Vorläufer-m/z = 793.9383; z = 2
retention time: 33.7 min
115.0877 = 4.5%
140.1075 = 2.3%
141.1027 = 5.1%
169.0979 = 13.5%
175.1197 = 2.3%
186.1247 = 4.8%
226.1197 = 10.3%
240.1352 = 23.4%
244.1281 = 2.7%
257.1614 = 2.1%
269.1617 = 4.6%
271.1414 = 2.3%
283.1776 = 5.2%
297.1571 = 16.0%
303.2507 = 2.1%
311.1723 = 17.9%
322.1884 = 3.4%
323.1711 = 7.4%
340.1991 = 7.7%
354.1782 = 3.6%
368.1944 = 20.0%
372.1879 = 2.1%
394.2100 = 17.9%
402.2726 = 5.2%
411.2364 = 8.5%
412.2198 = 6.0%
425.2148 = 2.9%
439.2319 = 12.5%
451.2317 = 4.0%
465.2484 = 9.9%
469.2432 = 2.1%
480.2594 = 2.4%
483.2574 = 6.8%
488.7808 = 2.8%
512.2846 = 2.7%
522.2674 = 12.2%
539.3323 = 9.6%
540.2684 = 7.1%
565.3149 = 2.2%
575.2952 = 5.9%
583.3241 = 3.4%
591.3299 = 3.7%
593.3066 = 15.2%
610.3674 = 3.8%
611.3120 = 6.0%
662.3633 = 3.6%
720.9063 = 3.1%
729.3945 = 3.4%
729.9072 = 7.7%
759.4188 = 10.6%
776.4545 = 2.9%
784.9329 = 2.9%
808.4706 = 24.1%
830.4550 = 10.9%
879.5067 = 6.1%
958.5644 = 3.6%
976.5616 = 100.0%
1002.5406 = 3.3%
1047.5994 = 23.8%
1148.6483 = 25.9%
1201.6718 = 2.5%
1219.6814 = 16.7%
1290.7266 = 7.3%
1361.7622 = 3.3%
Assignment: GAPAAATAPAPTAHK(+56.03)AK
Confidence: 0.85
Formula: C70H115N21O21
Explained intensity: 78%
Bonds covered: 12 of 16
Species: Homo sapiens
Measured neutral mass: 1585.862 Da
Order taken from the database: G1-A2, P11-T12, K15-K17
Peak labels: [(976.5616, "y9"), (1148.6483, "y11"), (808.4706, "y7"), (1047.5994, "y10"), (240.1352, "internal APA"), (368.1944, "b5"), (311.1723, "internal APAA"), (1219.6814, "y12"), (297.1571, "b4"), (593.3066, "b14^2"), (169.0979, "internal AP"), (439.2319, "b6"), (522.2674, "b7-H2O"), (226.1197, "b3"), (539.3323, "y4"), (411.2364, "a6"), (340.1991, "a5"), (729.9072, "y15^2"), (1290.7266, "y13"), (483.2574, "internal PAAATA"), (879.5067, "y8"), (412.2198, "internal PAAAT"), (611.3120, "b8"), (575.2952, "internal PAPTAH"), (402.2726, "y3"), (141.1027, "internal AP-CO"), (269.1617, "a4"), (610.3674, "y5"), (591.3299, "internal PTAHK(+56.03)"), (662.3633, "internal PTAHK(+56.03)A"), (322.1884, "internal HK(+56.03)"), (583.3241, "a8"), (1361.7622, "y14"), (720.9063, "y15-H2O^2"), (784.9329, "prec-H2O^2"), (488.7808, "y9^2"), (244.1281, "internal AAT"), (1201.6718, "y12-H2O")]

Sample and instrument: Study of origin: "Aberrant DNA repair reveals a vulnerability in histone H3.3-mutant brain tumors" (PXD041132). Source organism: Homo sapiens. Experimental condition: strain: U2OS; material: cells (histone gel bands from total extract). For digestion, trypsin was used. Note that the data were acquired on Q Exactive HF with HCD fragmentation.